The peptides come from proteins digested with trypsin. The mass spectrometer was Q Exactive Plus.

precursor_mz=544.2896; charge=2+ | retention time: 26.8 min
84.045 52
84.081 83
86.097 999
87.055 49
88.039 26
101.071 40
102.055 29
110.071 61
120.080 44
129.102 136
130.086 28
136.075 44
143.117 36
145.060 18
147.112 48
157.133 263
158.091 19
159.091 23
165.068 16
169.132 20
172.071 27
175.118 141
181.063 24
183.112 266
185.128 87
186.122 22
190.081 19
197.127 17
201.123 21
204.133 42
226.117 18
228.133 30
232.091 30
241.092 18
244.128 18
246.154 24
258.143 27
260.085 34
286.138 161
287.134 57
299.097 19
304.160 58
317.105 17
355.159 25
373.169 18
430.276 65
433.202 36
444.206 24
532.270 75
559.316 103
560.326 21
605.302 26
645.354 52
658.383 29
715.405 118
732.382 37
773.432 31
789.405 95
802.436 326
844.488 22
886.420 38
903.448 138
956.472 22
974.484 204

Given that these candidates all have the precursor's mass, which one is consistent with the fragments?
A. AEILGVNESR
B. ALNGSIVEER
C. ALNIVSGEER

ALNGSIVEER (B).

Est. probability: 98%
Fragment matches: {"immonium L/I": 86.097, "int SI-18": 183.112, "a2": 157.133, "y1": 175.118, "y8": 903.448, "y7": 789.405, "b2": 185.128, "y4": 532.270, "y2": 304.160, "y2-17": 287.134, "immonium E-18": 84.045, "y5": 645.354, "immonium N": 87.055, "y8-17": 886.420, "y6": 732.382, "y3": 433.202, "int LN": 228.133, "immonium E": 102.055, "int GSI": 258.143, "int NG": 172.071, "int SI": 201.123, "y1-17": 158.091, "int GS": 145.060}